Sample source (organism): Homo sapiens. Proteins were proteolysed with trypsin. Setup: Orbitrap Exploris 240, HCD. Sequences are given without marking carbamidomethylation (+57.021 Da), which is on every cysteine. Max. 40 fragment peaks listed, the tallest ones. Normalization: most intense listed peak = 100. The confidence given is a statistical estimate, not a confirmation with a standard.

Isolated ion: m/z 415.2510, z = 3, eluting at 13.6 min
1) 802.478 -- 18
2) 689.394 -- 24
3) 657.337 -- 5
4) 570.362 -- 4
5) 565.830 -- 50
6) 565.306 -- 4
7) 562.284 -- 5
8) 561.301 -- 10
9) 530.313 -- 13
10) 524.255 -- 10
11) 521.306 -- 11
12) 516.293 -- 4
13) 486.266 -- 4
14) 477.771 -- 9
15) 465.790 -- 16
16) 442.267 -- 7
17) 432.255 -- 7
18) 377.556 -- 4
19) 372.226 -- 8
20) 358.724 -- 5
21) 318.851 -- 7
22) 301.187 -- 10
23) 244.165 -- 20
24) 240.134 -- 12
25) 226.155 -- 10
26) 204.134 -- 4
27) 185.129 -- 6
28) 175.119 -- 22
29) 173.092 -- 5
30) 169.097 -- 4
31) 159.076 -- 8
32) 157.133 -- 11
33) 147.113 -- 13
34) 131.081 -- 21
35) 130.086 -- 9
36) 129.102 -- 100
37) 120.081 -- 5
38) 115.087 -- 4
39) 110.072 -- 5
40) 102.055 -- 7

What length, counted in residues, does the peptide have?
It contains 10 residues.

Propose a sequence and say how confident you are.
IAEKIKEKER [very strong, 99%]

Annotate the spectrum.
175.119 is y1 | 432.255 is y3 | 561.301 is y4 | 689.394 is y5 | 802.478 is y6 | 465.790 is y7^2 | 530.313 is y8^2 | 565.830 is y9^2 | 377.556 is y9^3 | 185.129 is b2 | 442.267 is b4 | 521.306 is y8-18^2 | 157.133 is a2 | 102.055 is imm E